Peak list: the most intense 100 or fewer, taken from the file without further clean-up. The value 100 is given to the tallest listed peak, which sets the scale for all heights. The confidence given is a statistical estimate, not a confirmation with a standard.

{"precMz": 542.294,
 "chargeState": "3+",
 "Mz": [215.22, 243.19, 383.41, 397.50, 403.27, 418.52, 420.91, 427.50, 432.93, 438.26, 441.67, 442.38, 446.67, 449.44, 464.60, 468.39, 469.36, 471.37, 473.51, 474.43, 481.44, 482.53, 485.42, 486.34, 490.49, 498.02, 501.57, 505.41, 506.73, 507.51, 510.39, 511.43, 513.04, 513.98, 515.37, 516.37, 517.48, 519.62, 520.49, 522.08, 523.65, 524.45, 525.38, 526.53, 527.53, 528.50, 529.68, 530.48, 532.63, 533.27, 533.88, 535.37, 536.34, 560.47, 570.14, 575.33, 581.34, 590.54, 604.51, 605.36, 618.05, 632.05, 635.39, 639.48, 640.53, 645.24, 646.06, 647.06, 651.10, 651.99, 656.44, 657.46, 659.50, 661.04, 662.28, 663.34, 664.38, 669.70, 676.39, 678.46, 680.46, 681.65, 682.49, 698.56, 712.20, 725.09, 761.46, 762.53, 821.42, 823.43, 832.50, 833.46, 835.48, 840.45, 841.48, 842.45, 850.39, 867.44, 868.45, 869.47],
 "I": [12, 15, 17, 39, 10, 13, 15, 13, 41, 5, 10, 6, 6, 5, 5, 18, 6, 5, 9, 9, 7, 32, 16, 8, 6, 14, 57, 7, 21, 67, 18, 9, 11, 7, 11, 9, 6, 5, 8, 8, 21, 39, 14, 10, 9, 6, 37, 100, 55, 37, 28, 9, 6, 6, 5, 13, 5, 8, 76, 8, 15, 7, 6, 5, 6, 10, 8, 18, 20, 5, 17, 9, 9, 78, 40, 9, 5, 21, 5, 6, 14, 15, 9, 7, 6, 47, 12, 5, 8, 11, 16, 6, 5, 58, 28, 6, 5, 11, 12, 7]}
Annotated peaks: {"761.46": "y7", "832.50": "y8 +A", "485.42": "y9^2 +H", "678.46": "y13^2", "656.44": "b6", "397.50": "b7^2 +H", "432.93": "b8^2 +A", "482.53": "b9^2 +V", "604.51": "b11^2 +DE", "661.04": "b12^2 +I", "725.09": "b13^2 +K", "507.51": "b14^3 +A", "657.46": "b6+i", "762.53": "y7+i", "833.46": "y8+i"}
Peptide call: LRSEGLHAVDEIKAS [firm]
Chemical formula: C69H117N21O24; Cleavages seen: 9 of 14; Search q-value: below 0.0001; Measured neutral mass: 1623.860 Da; Stretches of unproven order: L1-R2, S3-L6, D10-E11

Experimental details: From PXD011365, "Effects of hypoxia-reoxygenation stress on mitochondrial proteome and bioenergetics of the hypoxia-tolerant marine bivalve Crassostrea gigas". The sample was sourced from Magallana gigas. Sample conditions: material: gill mitochondria; extract: phosphoprotein-enriched mitochondrial proteins. Digestion enzyme: trypsin. MS2 resolution: low (0.5 m/z tolerance).